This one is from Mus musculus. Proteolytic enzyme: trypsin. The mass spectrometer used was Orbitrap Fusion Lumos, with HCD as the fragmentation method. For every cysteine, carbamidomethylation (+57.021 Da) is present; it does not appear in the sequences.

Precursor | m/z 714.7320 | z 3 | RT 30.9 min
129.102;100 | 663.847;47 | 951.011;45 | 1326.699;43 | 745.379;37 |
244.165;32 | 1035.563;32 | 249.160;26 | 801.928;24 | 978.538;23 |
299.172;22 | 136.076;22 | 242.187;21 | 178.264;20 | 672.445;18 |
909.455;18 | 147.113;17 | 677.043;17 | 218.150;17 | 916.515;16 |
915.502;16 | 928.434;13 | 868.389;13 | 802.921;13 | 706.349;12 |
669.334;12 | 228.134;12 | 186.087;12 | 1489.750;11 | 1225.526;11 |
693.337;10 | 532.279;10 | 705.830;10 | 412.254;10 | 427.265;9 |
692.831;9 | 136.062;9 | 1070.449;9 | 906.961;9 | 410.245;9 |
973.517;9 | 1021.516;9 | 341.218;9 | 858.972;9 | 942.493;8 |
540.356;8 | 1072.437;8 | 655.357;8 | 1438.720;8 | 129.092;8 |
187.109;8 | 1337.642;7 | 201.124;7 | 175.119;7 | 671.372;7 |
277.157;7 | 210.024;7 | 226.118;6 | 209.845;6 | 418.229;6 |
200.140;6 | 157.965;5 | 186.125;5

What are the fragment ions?
| m/z | ion |
|---|---|
| 147.113 | y1 |
| 218.150 | y2 |
| 418.229 | y4 |
| 532.279 | y5 |
| 669.334 | y6 |
| 978.538 | y9 |
| 1035.563 | y10 |
| 1326.699 | y13 |
| 663.847 | y13++ |
| 1489.750 | y14 |
| 745.379 | y14++ |
| 801.928 | y15++ |
| 915.502 | y17++ |
| 951.011 | y18++ |
| 677.043 | y19+++ |
| 242.187 | b2 |
| 427.265 | b4 |
| 540.356 | b5 |
| 129.102 | y1-H2O |
| 200.140 | y2-H2O |
| 201.124 | y2-NH3 |
| 906.961 | y17-NH3++ |
| 942.493 | y18-NH3++ |
| 410.245 | b4-NH3 |
| 186.087 | internal-AN |
| 228.134 | internal-NI |
| 249.160 | internal-IY-CO |
| 277.157 | internal-IY |
| 299.172 | internal-ANI |
| 341.218 | internal-NII |
| 412.254 | internal-ANII |
| 136.076 | Imm-Y |

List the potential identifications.
IKANIIYPGHGPVIHNAEAK
Posterior probability: 0.99